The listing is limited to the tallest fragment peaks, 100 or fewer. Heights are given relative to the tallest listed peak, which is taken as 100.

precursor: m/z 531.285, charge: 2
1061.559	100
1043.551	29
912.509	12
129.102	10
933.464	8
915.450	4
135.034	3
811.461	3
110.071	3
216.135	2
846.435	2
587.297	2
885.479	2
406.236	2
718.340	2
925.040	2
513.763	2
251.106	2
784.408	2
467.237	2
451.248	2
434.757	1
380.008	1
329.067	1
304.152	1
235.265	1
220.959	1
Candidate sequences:
#1 KSKMKAHTM 99%
Modified residues: none; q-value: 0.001; Measured neutral mass: 1060.555 Da
Peak labels:
- precursor, 1061.56
- b8, 912.51
- y8, 933.46
- y8-H2O, 915.45
- b7, 811.46
- immonium H, 110.07
- b2, 216.14
- y7, 846.44
- y5, 587.30
- b7++, 406.24
- y6, 718.34
- y2, 251.11
- y8++, 467.24

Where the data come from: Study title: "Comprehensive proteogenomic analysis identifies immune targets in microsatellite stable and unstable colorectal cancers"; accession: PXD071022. The sample was obtained from Homo sapiens. Experimental condition: material: primary tumor tissue (colon); clinical group: colorectal adenocarcinoma; extract: HLA class I peptides (W6/32 immunoprecipitation). A protease was not used on the sample before the peptides were measured. Spectra were acquired on Orbitrap Ascend.